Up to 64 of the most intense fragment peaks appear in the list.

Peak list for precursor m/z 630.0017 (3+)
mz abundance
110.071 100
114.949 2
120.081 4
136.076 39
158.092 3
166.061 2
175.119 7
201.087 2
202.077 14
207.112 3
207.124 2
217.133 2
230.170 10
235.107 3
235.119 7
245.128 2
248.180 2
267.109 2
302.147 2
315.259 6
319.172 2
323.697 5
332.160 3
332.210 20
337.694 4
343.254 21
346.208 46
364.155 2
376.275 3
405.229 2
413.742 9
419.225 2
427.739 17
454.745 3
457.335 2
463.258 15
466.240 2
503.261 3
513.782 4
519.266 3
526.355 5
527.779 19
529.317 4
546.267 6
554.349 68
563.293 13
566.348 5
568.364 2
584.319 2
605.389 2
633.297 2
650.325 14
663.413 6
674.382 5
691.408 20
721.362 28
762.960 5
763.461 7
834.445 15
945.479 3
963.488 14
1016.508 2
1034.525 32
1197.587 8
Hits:
1. [+229.1629]-IPNHYAEIASPFSGR (confidence 99%)
Molecular formula: C83[13C]4H131N22[15N]O24 | Error: -0.5 ppm | Intensity explained: 84% | Neutral mass: 1886.983 Da | Termini: one end was not made by the enzyme
Marked peaks:
* 175.12 = y1
* 319.17 = y3
* 466.24 = y4
* 563.29 = y5
* 650.33 = y6
* 721.36 = y7
* 834.45 = y8
* 963.49 = y9
* 1034.53 = y10
* 1197.59 = y11
* 343.25 = b1
* 554.35 = b3
* 691.41 = b4
* 346.21 = b4++
* 427.74 = b5++
* 463.26 = b6++
* 527.78 = b7++
* 584.32 = b8++
* 158.09 = y1-NH3
* 302.15 = y3-NH3
* 546.27 = y5-NH3
* 633.30 = y6-NH3
* 945.48 = y9-H2O
* 1016.51 = y10-H2O
* 674.38 = b4-NH3
* 337.69 = b4-NH3++
* 419.23 = b5-NH3++
* 454.75 = b6-NH3++
* 519.27 = b7-NH3++
* 315.26 = a1
* 526.36 = a3
* 663.41 = a4
* 201.09 = int(AE)
* 207.11 = int(YA-CO)
* 217.13 = int(PF-CO)
* 235.11 = int(YA)
* 245.13 = int(PF)
* 332.16 = int(SPF)
* 110.07 = imm(H)
* 120.08 = imm(F)
* 136.08 = imm(Y)
* 230.17 = whole tag

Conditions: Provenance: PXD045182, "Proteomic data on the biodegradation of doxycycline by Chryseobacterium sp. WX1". The sample was prepared from Chryseobacterium sp. P567. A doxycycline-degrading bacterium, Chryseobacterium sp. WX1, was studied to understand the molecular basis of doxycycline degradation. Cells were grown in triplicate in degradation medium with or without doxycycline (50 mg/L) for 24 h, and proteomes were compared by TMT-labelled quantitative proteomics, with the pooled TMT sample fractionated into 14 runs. Conditions of this sample: strain: WX1; material: cells; time: 24 h; medium: doxycycline degradation medium. The proteins had been digested by trypsin. The spectra come from Orbitrap Exploris 480, and fragmentation was by HCD.